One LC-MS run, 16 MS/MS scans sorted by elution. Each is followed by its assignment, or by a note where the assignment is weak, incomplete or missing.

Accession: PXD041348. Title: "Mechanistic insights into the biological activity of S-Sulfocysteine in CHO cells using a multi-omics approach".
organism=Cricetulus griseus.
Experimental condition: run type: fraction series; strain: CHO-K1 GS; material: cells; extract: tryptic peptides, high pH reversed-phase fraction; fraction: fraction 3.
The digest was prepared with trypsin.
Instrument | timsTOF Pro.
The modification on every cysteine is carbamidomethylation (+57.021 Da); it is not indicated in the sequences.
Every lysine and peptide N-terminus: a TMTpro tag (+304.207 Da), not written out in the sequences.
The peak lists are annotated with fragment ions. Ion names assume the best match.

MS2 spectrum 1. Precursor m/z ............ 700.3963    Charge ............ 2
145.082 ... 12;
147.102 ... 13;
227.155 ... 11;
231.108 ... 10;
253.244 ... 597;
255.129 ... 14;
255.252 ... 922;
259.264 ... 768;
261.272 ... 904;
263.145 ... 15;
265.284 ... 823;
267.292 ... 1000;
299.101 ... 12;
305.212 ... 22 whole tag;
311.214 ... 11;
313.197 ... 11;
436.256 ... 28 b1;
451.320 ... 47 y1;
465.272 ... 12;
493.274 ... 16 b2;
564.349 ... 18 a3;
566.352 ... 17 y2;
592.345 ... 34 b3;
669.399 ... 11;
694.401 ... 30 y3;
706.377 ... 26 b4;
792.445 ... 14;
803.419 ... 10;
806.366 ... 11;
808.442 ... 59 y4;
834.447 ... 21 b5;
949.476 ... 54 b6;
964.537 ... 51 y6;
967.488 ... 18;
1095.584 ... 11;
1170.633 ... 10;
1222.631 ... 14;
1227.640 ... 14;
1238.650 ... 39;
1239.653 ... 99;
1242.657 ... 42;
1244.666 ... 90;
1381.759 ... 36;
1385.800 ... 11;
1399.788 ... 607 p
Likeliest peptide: MGVNQDK
Certainty: 0.80
Also possible: none of these 0.20

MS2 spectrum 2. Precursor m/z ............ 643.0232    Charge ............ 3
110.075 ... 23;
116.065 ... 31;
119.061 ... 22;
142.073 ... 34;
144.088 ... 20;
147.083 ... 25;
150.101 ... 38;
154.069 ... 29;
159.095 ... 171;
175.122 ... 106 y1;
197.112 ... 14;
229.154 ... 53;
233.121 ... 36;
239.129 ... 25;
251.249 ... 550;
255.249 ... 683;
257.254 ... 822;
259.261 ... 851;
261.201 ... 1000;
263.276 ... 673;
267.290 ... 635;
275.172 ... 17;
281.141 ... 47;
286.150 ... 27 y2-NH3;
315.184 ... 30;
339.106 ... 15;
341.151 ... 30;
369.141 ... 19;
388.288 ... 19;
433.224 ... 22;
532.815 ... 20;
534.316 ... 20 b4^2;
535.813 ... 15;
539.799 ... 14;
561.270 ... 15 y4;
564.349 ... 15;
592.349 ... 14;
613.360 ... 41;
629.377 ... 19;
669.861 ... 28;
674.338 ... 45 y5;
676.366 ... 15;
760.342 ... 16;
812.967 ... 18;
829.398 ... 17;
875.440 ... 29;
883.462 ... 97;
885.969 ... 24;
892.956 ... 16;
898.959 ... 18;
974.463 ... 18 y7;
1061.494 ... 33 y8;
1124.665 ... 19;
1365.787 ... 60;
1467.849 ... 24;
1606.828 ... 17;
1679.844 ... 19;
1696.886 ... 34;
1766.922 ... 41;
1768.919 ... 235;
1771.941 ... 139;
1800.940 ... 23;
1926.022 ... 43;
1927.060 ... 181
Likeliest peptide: KESNWLEEQR
Certainty: 0.85
Also possible: none of these 0.15

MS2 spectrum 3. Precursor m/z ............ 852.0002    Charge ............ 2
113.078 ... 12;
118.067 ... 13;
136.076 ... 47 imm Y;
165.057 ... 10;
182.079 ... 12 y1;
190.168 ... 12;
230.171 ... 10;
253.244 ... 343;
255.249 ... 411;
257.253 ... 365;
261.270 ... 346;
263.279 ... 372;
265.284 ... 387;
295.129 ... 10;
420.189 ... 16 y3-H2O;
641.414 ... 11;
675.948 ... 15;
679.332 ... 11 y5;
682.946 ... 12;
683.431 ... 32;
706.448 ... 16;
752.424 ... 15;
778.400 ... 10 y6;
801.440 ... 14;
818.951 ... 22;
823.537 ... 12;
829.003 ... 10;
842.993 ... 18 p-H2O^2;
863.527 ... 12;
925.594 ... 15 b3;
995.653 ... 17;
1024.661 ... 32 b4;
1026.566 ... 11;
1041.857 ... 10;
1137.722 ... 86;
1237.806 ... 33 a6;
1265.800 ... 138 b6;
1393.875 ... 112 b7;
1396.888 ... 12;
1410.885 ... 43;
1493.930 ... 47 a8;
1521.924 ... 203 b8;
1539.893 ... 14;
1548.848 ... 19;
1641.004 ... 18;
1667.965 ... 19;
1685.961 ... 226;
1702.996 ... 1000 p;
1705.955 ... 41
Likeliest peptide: KSTVLQQQY
Certainty: 0.65
Also possible: none of these 0.35

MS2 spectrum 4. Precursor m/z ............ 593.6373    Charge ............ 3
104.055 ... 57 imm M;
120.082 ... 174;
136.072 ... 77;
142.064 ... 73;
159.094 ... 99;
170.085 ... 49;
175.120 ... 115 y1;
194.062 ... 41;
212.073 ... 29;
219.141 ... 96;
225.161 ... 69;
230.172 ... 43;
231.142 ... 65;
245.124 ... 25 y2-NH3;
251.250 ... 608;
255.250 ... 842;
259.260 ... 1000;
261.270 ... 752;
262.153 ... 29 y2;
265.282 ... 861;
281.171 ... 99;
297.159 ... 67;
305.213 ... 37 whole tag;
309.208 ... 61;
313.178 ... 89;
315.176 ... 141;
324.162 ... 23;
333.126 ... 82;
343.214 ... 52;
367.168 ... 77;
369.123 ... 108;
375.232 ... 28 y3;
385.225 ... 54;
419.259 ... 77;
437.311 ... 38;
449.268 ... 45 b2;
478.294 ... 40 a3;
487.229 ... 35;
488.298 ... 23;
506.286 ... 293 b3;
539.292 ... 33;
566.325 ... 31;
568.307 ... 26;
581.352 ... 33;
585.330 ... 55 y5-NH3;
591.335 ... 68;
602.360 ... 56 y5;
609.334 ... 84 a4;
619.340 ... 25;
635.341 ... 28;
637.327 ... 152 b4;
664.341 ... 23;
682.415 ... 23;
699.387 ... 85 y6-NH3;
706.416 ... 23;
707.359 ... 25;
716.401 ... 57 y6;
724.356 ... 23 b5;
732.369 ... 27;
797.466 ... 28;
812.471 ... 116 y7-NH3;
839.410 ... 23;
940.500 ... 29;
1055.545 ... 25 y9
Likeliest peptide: SGGMSN(-nh3)ELNNIISR
Certainty: 0.25
Also possible: SGGMSNELNN(-nh3)IISR 0.05; none of these 0.70
The site of the modification is ambiguous.

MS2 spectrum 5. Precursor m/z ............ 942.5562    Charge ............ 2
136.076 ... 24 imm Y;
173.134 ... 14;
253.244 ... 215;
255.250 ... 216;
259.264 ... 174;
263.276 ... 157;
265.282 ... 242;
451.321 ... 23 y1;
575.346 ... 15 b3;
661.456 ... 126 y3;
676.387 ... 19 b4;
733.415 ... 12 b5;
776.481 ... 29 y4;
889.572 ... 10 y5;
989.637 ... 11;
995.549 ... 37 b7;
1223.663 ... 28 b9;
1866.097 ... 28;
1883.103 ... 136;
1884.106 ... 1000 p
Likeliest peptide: QAATGYVIDPIK
Certainty: 0.90

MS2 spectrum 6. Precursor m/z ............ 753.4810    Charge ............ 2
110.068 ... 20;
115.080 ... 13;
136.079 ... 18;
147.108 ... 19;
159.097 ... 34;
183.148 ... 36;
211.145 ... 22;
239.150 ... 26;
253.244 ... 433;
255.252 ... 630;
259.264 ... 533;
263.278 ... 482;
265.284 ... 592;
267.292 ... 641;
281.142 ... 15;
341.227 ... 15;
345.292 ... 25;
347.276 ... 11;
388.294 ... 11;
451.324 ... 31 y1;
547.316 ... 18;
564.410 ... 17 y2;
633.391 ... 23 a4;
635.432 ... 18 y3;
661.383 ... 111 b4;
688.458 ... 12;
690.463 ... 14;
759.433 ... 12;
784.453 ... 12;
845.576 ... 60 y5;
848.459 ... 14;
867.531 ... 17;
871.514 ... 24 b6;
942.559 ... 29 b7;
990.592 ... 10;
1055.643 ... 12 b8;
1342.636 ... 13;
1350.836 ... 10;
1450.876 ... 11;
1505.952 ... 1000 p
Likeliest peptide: GLGEPLALK
Certainty: 0.45
Also possible: none of these 0.55

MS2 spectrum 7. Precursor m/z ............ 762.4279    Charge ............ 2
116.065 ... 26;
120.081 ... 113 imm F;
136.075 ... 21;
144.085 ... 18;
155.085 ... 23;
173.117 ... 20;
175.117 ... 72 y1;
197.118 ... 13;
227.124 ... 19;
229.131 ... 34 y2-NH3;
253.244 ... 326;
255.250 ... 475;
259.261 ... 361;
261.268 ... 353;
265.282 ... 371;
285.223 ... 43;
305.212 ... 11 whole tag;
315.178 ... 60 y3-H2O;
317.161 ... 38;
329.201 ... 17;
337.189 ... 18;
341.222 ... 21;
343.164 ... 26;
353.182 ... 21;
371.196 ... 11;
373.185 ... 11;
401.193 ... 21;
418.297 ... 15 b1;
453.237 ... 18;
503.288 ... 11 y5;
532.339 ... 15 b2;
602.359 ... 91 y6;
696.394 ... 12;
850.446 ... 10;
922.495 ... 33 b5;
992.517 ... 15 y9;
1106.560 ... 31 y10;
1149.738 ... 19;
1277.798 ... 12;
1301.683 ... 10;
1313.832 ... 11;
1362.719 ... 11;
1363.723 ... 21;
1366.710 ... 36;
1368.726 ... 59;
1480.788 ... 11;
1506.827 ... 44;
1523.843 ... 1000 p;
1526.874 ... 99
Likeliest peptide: LNFQDVGLSAR
Certainty: 0.70
Also possible: none of these 0.30

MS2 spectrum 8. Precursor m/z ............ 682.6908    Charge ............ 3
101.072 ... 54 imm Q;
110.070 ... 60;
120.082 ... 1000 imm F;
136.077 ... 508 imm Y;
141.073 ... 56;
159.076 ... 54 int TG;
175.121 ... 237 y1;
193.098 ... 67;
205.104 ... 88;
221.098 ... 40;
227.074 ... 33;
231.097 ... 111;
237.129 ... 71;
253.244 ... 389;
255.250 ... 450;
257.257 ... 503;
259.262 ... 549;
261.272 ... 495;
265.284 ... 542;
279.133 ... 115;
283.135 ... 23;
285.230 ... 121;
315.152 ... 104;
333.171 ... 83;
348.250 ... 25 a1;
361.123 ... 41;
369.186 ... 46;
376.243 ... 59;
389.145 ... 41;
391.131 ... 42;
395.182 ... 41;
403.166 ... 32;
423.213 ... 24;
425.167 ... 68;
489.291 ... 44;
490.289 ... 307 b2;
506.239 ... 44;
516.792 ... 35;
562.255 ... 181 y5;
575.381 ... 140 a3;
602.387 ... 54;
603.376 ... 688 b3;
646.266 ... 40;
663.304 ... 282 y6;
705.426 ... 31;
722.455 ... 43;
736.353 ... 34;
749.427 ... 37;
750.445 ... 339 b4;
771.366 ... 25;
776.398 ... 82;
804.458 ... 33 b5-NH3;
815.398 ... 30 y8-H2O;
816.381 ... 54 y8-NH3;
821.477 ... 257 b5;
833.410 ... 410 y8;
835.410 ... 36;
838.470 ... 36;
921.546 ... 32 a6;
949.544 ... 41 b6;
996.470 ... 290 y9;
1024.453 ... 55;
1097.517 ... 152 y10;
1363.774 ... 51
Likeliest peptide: ANLFAQTYGLTGSQDR
Certainty: 0.99

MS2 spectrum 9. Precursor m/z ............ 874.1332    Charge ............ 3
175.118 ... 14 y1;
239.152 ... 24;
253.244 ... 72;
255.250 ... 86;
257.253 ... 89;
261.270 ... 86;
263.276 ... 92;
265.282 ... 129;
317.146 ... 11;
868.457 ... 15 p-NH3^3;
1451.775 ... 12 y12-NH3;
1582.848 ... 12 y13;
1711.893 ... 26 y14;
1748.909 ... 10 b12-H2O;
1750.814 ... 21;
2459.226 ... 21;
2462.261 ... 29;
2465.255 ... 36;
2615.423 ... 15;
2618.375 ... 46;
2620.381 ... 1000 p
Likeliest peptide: TQFIDENPELFQLRPAQNR
Certainty: 0.60
Also possible: none of these 0.40

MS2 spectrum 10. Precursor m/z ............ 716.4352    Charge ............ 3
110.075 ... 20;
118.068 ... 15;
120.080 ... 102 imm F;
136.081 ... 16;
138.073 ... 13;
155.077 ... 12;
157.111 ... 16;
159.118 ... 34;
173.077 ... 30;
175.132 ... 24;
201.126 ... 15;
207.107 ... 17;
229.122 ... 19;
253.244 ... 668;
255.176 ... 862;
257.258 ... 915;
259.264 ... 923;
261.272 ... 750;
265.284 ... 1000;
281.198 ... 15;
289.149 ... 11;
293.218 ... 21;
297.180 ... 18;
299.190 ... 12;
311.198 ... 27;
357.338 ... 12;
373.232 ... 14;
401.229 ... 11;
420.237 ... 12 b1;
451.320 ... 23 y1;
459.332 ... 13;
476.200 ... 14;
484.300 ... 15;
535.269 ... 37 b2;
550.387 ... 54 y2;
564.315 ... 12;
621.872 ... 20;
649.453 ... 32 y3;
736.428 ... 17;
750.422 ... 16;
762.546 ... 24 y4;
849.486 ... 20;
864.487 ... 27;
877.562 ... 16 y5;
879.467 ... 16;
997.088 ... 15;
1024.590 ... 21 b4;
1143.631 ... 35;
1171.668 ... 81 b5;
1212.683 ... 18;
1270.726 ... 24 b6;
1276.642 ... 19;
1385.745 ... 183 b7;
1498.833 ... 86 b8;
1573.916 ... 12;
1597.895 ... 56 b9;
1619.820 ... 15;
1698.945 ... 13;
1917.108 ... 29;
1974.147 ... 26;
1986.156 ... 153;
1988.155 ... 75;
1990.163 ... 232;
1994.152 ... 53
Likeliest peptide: DDKGFVDLVVK
Certainty: 0.90

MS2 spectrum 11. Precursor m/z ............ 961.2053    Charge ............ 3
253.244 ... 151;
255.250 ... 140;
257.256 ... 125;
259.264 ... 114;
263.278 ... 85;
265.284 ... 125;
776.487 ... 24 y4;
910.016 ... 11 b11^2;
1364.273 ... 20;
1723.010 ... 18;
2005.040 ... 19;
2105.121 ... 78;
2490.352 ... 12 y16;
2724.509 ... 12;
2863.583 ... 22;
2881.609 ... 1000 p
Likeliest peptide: SPDSLENIPEKWTPEVK
Certainty: 0.60
Also possible: none of these 0.40

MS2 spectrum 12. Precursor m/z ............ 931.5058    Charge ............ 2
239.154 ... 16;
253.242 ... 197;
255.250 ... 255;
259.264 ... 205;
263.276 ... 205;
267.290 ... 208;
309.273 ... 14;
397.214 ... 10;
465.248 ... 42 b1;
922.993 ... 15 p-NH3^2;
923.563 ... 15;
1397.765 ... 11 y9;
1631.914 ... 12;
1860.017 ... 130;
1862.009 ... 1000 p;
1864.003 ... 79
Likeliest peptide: CPELISEFMK
Certainty: 0.55
Also possible: none of these 0.45

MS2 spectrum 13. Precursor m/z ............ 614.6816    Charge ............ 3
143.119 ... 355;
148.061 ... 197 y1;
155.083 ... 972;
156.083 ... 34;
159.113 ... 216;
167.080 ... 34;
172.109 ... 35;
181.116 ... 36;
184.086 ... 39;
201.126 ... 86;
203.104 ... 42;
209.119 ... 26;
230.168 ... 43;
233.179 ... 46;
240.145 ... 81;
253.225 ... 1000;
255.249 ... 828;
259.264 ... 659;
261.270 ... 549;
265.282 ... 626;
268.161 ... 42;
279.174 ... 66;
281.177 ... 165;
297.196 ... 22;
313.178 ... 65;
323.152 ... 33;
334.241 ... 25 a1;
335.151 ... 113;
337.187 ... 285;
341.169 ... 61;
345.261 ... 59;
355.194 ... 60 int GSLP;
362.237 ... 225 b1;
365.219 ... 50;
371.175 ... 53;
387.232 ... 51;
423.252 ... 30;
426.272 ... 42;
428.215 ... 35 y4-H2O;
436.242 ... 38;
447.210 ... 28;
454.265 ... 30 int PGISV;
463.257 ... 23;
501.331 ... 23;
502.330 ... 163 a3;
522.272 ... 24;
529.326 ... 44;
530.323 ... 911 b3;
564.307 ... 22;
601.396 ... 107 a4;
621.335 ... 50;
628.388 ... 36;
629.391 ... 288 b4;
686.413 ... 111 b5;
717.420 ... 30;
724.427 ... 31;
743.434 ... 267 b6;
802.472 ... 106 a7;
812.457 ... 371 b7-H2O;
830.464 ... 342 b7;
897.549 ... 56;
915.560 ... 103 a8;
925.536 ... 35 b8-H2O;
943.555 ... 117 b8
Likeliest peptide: GPAVGGSLPGISVQGLE
Certainty: 0.99

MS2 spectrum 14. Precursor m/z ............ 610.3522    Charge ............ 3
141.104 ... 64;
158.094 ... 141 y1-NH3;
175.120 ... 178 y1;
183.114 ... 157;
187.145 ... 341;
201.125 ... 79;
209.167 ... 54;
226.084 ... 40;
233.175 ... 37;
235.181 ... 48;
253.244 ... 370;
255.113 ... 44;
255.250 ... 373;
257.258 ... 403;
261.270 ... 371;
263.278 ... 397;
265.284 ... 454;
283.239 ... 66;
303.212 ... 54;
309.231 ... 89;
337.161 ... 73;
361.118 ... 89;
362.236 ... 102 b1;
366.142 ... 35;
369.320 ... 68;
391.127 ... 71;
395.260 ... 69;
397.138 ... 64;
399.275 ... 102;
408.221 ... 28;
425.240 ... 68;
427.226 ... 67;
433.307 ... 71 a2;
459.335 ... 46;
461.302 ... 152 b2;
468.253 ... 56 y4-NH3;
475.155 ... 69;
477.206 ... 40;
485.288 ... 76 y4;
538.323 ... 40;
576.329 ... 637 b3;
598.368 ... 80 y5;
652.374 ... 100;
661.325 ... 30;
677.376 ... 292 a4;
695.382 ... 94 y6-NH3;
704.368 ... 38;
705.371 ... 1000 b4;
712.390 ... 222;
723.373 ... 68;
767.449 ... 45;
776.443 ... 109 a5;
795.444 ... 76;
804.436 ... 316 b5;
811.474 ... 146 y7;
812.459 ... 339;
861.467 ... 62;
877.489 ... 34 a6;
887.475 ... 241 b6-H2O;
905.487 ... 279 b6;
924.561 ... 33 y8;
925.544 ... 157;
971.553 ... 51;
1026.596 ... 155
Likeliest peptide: GVDEVTIVNILT(-h2o)NR
Certainty: 0.85
Also possible: none of these 0.15

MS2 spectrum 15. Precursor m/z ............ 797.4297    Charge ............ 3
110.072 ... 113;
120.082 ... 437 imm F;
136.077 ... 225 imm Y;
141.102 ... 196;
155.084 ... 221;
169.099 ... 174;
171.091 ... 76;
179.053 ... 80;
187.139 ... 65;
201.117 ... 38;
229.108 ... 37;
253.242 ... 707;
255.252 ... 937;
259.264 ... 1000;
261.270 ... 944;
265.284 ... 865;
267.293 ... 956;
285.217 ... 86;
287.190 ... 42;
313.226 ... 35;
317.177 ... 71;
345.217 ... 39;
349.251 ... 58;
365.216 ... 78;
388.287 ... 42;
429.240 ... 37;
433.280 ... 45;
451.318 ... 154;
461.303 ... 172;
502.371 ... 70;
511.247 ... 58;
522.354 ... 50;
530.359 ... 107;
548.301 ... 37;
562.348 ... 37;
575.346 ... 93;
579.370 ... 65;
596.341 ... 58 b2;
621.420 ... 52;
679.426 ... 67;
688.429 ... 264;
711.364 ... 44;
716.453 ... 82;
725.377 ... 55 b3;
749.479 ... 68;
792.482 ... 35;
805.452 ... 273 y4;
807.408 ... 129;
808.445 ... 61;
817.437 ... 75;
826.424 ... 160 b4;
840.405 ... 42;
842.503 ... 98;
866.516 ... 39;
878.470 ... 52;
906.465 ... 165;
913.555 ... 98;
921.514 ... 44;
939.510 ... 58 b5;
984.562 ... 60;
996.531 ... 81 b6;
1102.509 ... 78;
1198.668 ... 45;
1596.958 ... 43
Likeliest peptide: QYETIGLDFTIPKPC
Certainty: 0.50
Also possible: none of these 0.50

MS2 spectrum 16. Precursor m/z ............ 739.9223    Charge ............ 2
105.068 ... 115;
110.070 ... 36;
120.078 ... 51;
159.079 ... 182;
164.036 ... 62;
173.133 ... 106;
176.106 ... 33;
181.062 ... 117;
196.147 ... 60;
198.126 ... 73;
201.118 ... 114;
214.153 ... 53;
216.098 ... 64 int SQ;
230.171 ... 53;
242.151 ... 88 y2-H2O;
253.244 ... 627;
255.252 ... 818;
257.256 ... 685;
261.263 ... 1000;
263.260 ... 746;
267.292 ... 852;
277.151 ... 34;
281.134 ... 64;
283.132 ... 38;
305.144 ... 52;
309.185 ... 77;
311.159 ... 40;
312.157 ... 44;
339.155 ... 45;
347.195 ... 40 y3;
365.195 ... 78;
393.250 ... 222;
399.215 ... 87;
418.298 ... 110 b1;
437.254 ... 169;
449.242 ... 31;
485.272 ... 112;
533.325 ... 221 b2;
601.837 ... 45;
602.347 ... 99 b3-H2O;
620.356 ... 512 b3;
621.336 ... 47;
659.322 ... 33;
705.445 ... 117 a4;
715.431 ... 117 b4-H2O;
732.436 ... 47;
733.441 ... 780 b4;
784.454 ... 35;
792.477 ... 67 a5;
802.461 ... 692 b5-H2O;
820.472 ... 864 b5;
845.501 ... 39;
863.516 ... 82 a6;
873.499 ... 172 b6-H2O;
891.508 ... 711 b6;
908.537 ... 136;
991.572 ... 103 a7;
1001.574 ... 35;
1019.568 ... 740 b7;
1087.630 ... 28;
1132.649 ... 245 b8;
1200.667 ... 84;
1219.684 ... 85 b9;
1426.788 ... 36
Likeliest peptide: IDSLSAQLSQL
Certainty: 0.99